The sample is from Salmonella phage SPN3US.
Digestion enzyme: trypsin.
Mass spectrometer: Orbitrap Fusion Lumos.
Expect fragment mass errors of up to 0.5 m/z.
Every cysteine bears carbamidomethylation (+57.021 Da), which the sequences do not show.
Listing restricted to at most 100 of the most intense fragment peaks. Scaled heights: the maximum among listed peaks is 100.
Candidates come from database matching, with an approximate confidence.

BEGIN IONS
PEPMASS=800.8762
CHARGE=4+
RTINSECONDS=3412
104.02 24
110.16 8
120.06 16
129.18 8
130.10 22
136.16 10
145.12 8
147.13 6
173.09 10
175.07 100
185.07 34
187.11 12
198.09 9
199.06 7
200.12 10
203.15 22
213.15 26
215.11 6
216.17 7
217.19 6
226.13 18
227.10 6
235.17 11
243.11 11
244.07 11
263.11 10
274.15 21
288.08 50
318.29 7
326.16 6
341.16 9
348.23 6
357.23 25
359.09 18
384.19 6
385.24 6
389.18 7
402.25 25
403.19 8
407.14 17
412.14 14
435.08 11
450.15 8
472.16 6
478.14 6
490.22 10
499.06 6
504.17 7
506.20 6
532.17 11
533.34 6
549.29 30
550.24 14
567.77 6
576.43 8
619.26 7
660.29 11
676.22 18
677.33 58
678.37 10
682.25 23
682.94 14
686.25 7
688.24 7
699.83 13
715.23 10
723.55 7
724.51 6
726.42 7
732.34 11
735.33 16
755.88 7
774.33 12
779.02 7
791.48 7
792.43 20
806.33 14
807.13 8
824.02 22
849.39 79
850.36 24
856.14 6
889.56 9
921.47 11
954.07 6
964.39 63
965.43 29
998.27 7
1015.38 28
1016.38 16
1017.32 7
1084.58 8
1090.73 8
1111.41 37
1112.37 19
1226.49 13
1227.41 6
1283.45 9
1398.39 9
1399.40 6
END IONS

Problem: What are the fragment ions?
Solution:
  175.07 y1+ +R
  450.15 y4+ +MGS
  676.22 y6+ +PE
  1015.38 y9+ +PNK
  682.25 y12++ +PNH
  755.88 y13++ +M(ox)
  806.33 y14++ +T
  856.14 y15++ +V
  921.47 y16++ +M
  791.48 y21+++
  824.02 y22+++ +P
  213.15 b2+ +LV
  326.16 b3+ +I
  732.34 b6+ +ENY
  244.07 y2-H2O+
  715.23 b6-NH3+
  185.07 a2+
  104.02 imm(M)
  110.16 imm(H)
  136.16 imm(Y)
  1016.38 y9+ 13C

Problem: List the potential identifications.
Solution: LVIENYPQGESEMVTM(ox)PNHPNKPEMGSR
Est. probability: 0.99